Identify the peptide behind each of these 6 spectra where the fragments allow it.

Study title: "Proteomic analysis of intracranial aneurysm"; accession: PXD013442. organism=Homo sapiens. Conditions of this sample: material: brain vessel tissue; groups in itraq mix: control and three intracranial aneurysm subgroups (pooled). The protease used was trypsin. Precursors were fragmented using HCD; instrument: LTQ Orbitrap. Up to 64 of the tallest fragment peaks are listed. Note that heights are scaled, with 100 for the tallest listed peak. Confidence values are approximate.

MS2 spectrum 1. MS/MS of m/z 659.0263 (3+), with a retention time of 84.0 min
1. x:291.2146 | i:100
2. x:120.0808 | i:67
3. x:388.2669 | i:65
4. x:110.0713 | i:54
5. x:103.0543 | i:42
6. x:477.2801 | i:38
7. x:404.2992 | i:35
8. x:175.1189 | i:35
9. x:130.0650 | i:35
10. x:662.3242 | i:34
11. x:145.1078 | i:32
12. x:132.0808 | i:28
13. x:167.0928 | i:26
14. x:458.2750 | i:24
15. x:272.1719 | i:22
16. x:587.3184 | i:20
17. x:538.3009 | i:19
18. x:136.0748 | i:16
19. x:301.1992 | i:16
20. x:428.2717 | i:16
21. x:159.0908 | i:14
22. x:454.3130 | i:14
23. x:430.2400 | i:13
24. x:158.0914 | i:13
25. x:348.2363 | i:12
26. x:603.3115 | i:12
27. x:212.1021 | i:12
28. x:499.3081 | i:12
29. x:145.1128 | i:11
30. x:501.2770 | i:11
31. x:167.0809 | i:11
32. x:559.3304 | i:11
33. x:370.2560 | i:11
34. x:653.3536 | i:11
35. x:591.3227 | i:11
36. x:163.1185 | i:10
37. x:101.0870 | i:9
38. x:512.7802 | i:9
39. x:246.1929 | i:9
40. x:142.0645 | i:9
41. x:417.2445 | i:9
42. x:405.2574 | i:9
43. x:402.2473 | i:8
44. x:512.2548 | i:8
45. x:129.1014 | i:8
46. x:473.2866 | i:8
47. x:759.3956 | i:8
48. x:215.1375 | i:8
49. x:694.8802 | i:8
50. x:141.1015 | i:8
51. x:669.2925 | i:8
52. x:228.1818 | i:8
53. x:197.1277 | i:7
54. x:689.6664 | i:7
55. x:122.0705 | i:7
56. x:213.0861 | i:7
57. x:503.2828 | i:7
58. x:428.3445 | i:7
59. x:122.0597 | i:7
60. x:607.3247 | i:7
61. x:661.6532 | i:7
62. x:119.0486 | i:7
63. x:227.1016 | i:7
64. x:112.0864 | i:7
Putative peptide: [iTRAQ4plex]-ALEEALEAK[iTRAQ4plex]EE[Carbamidomethyl]LER, very low
Labelled peaks: {"175.1189": "y1", "417.2445": "y3", "603.3115": "y4", "538.3009": "y7^2", "694.8802": "y10^2", "759.3956": "y11^2", "458.2750": "b3", "587.3184": "b4", "158.0914": "y1-NH3", "653.3536": "precursor-NH3^3", "112.0864": "imm. R-NH3"}

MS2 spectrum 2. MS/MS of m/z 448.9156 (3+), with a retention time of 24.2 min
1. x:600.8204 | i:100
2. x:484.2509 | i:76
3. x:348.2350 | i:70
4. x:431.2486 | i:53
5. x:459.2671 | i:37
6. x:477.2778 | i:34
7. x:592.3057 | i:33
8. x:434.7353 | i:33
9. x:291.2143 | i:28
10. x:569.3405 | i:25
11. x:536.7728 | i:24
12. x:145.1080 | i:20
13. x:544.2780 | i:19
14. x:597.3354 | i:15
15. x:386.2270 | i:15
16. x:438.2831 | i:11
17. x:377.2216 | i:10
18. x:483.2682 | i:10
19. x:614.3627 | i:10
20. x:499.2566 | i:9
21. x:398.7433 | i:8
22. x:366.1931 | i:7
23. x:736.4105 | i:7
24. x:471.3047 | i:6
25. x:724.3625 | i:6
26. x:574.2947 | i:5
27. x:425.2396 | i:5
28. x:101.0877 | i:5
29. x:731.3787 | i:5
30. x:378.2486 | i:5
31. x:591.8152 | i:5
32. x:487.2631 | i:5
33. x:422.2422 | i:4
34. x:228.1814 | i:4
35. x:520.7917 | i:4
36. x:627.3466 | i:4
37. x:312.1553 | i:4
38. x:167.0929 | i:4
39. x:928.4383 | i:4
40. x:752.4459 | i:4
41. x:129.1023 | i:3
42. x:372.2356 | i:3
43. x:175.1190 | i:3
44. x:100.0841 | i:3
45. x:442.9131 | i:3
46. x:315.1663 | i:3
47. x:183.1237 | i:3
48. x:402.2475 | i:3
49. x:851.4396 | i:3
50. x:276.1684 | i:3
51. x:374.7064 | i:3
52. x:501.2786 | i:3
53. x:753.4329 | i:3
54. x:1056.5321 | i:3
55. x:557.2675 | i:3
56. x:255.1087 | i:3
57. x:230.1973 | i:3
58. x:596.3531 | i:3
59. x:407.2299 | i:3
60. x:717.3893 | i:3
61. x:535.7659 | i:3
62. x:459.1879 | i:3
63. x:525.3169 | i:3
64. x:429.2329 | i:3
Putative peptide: [iTRAQ4plex]-LD[Dehydrated]ELRDEGK[iTRAQ4plex], low; else [iTRAQ4plex]-LDE[Dehydrated]LRDEGK[iTRAQ4plex], very low
These differ only in where the modification sits.
Species: Homo sapiens
Labelled peaks, taking the likeliest candidate: {"291.2143": "y1", "348.2350": "y2", "477.2778": "y3", "592.3057": "y4", "374.7064": "y5^2", "431.2486": "y6^2", "544.2780": "y8^2", "484.2509": "b3", "597.3354": "b4", "753.4329": "b5", "377.2216": "b5^2", "434.7353": "b6^2", "499.2566": "b7^2", "459.2671": "y3-H2O", "574.2947": "y4-H2O", "731.3787": "y5-NH3", "366.1931": "y5-NH3^2", "422.2422": "y6-H2O^2", "535.7659": "y8-NH3^2", "736.4105": "b5-NH3", "851.4396": "b6-NH3", "230.1973": "a1", "569.3405": "a4", "442.9131": "precursor-H2O^3", "145.1080": "cleaved tag"}

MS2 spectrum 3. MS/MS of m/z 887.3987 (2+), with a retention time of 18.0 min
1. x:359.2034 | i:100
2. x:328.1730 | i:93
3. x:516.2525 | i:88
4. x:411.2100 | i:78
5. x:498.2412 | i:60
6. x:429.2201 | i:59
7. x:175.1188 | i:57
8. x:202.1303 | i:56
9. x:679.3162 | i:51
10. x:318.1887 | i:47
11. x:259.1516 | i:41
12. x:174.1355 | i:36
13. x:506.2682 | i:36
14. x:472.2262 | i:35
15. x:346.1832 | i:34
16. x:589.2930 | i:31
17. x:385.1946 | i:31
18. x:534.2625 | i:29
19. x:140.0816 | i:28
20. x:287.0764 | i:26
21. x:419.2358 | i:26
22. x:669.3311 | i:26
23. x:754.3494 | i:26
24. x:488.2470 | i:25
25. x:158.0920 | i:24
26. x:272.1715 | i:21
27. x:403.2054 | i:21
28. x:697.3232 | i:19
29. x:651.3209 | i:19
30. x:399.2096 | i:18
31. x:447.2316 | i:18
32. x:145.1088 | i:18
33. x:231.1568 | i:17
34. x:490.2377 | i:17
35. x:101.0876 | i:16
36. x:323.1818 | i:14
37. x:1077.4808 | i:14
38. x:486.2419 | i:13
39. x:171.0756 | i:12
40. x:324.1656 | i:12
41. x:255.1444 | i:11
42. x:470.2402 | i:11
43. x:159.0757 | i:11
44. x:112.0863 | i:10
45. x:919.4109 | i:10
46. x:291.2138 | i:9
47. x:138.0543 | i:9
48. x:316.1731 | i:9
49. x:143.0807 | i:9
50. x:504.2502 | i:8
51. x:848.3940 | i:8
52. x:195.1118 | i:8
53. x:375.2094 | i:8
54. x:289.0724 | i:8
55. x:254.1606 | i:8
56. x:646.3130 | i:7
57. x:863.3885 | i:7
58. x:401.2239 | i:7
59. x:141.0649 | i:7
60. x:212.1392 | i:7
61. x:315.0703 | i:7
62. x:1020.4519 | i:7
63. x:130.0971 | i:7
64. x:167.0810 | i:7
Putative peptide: [iTRAQ4plex]-GGSTSYGTGSE[Carbamidomethyl]TESPR, moderate
Labelled peaks: {"175.1188": "y1", "272.1715": "y2", "359.2034": "y3", "488.2470": "y4", "589.2930": "y5", "919.4109": "y8", "1020.4519": "y9", "1077.4808": "y10", "202.1303": "b1", "259.1516": "b2", "346.1832": "b3", "447.2316": "b4", "534.2625": "b5", "697.3232": "b6", "754.3494": "b7", "158.0920": "y1-NH3", "254.1606": "y2-H2O", "255.1444": "y2-NH3", "470.2402": "y4-H2O", "328.1730": "b3-H2O", "429.2201": "b4-H2O", "516.2525": "b5-H2O", "679.3162": "b6-H2O", "174.1355": "a1", "231.1568": "a2", "318.1887": "a3", "419.2358": "a4", "506.2682": "a5", "669.3311": "a6", "141.0649": "int. GT-H2O", "159.0757": "int. GT", "112.0863": "imm. R-NH3", "145.1088": "cleaved tag"}

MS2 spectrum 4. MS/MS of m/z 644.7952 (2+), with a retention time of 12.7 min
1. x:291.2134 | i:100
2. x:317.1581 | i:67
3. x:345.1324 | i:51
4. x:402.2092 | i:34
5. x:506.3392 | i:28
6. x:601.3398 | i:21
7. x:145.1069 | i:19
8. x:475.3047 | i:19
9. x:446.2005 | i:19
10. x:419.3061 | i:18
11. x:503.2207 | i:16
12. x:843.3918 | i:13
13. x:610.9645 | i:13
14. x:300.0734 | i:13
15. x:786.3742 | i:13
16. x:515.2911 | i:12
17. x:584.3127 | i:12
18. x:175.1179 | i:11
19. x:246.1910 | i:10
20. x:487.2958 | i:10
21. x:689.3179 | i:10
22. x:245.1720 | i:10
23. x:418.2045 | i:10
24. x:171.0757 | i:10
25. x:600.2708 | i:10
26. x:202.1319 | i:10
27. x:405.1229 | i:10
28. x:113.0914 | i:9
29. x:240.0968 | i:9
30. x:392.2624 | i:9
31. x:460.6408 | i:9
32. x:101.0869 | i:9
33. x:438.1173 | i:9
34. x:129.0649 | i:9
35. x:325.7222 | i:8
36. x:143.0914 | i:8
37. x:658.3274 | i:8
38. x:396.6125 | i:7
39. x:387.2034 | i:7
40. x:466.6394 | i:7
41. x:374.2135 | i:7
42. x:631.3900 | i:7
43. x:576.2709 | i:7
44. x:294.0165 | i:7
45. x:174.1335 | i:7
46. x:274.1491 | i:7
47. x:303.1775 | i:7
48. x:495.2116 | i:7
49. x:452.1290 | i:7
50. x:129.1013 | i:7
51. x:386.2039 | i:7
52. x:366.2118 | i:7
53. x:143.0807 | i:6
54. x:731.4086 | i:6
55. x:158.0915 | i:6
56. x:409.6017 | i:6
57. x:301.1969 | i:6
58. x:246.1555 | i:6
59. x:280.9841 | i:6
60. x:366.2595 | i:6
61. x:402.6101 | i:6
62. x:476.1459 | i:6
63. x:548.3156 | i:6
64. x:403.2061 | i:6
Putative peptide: [iTRAQ4plex]-GDEGPP[Oxidation]GSEGAR, high
Modifications: an iTRAQ 4-plex tag on the N-terminus and oxidation on P6
Explained intensity: 25%
Species: Homo sapiens
Labelled peaks: {"175.1179": "y1", "246.1555": "y2", "303.1775": "y3", "576.2709": "y6", "689.3179": "y7", "786.3742": "y8", "843.3918": "y9", "202.1319": "b1", "317.1581": "b2", "446.2005": "b3", "503.2207": "b4", "600.2708": "b5", "158.0915": "y1-NH3", "174.1335": "a1", "418.2045": "a3"}

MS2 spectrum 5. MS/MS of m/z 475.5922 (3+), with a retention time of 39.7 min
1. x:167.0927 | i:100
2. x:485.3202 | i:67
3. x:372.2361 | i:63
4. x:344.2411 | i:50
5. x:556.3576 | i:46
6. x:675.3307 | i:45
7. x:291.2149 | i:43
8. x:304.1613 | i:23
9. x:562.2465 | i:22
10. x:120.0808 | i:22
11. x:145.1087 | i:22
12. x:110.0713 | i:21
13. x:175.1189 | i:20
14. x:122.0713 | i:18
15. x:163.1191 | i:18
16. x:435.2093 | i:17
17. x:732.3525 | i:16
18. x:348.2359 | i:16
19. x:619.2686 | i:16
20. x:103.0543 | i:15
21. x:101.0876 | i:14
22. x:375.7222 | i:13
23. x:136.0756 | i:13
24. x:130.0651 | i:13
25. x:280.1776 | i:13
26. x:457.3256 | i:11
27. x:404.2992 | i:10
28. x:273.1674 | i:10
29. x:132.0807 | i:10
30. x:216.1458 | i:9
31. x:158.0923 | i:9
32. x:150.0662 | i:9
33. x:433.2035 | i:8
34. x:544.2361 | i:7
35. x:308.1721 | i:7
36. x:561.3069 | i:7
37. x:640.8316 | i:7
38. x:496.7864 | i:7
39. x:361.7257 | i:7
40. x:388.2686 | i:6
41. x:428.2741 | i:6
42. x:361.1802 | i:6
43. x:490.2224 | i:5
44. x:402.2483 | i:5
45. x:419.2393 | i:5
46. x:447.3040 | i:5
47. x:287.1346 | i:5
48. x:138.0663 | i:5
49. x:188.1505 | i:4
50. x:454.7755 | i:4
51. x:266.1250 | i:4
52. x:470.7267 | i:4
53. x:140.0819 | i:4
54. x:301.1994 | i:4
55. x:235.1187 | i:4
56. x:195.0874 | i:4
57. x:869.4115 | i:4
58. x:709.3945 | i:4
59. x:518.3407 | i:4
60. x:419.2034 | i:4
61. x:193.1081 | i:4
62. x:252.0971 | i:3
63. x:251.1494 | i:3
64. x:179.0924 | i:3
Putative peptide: [iTRAQ4plex]-AGVLAH[Carbamidomethyl]LEEER, high
Modifications: an iTRAQ 4-plex tag on the N-terminus and carbamidomethylation on H6
Explained intensity: 55%
Labelled peaks: {"175.1189": "y1", "304.1613": "y2", "433.2035": "y3", "562.2465": "y4", "675.3307": "y5", "869.4115": "y6", "435.2093": "y6^2", "470.7267": "y7^2", "216.1458": "b1", "273.1674": "b2", "372.2361": "b3", "485.3202": "b4", "556.3576": "b5", "375.7222": "b6^2", "496.7864": "b8^2", "561.3069": "b9^2", "158.0923": "y1-NH3", "287.1346": "y2-NH3", "544.2361": "y4-H2O", "188.1505": "a1", "344.2411": "a3", "457.3256": "a4", "266.1250": "int. AH[Carbamidomethyl]", "280.1776": "int. H[Carbamidomethyl]L-CO", "308.1721": "int. H[Carbamidomethyl]L", "110.0713": "imm. H", "145.1087": "cleaved tag"}

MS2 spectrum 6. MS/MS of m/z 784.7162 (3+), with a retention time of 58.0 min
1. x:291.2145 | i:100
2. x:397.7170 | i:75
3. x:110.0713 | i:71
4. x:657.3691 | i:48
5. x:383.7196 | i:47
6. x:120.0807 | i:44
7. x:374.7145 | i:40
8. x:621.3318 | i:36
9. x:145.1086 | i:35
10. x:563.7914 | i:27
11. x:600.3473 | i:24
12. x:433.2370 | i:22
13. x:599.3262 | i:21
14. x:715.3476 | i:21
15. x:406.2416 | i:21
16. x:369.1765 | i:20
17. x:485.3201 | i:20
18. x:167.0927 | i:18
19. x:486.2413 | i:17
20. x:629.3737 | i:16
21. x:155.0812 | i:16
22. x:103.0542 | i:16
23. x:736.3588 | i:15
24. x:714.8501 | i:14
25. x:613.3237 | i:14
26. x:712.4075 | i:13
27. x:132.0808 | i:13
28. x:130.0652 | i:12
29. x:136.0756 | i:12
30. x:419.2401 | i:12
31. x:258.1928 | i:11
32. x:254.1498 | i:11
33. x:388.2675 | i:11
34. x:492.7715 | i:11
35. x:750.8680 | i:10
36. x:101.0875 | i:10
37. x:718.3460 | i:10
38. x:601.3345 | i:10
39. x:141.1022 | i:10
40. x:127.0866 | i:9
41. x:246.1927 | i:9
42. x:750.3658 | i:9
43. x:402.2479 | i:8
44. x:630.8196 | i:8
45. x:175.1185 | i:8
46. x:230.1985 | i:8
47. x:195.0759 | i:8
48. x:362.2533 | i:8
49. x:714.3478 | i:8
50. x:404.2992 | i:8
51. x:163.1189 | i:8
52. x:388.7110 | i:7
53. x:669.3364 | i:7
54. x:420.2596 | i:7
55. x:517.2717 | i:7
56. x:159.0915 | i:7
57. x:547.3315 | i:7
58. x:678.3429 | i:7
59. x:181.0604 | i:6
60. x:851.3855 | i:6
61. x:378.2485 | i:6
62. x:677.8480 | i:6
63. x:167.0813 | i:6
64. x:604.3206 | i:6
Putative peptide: [iTRAQ4plex]-ILNN[Deamidated]GHAFNVEFDDSQDK[iTRAQ4plex], very high
Modifications: an iTRAQ 4-plex tag on the N-terminus, deamidation on N4 and an iTRAQ 4-plex tag on K18
Explained intensity: 56%
Species: Homo sapiens
Labelled peaks: {"291.2145": "y1", "406.2416": "y2", "621.3318": "y4", "736.3588": "y5", "851.3855": "y6", "258.1928": "b1", "485.3201": "b3", "600.3473": "b4", "657.3691": "b5", "397.7170": "b6^2", "433.2370": "b7^2", "563.7914": "b9^2", "613.3237": "b10^2", "677.8480": "b11^2", "517.2717": "y3-NH3", "718.3460": "y5-H2O", "388.7110": "b6-H2O^2", "604.3206": "b10-H2O^2", "669.3364": "b11-NH3^2", "230.1985": "a1", "629.3737": "a5", "110.0713": "imm. H", "120.0807": "imm. F", "145.1086": "cleaved tag"}